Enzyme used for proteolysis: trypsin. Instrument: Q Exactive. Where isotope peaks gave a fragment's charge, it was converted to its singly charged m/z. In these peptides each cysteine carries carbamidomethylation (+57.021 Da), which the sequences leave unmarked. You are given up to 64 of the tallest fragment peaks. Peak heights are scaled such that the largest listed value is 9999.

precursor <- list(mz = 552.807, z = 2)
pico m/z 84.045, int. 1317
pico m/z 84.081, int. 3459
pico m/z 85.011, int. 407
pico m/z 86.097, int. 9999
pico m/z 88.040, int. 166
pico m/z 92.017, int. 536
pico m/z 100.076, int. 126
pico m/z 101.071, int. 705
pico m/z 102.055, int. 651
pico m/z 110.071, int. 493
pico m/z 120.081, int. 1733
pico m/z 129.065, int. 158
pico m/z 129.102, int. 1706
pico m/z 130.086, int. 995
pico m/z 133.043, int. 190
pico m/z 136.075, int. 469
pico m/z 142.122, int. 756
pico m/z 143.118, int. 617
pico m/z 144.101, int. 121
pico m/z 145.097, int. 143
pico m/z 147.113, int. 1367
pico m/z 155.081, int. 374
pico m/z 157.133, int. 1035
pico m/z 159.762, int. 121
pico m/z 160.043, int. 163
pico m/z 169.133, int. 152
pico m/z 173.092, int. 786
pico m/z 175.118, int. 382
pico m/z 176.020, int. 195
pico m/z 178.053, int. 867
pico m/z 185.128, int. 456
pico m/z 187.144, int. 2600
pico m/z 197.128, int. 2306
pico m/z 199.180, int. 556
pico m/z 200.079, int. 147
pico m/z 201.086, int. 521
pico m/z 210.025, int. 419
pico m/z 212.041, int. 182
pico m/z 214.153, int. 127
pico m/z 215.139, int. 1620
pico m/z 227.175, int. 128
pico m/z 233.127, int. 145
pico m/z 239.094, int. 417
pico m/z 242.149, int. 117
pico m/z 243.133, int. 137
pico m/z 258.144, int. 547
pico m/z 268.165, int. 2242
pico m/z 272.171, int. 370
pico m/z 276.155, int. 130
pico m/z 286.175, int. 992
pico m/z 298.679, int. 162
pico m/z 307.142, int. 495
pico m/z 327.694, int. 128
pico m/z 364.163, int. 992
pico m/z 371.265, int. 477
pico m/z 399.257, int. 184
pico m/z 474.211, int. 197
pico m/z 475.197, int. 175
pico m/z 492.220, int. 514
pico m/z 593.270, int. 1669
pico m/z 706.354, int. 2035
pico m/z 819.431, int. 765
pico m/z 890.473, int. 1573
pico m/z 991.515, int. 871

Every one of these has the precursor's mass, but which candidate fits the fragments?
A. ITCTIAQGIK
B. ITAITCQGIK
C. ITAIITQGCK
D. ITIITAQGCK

ITAIITQGCK, candidate C. For the b and y ions, the match counts are 4 for A, 8 for B, 12 for C and 7 for D.

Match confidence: very high
Identified fragments: imm(Q-NH3) (84.045), imm(K-NH3) (84.081), imm(L/I) (86.097), imm(Q) (101.071), y1-H2O (129.102), y1-NH3 (130.086), imm(C(cam)) (133.043), int(TA-CO) (145.097), y1 (147.113), int(TA-H2O) (155.081), int(AI-CO) (157.133), int(TA) (173.092), int(AI) (185.128), a2 (187.144), b2-H2O (197.128), int(II-CO) (199.180), b2 (215.139), int(II) (227.175), b3-H2O (268.165), b3 (286.175), y2 (307.142), y3 (364.163), a4 (371.265), b4 (399.257), y4-H2O (474.211), y4-NH3 (475.197), y4 (492.220), y5 (593.270), y6 (706.354), y7 (819.431), y8 (890.473), y9 (991.515)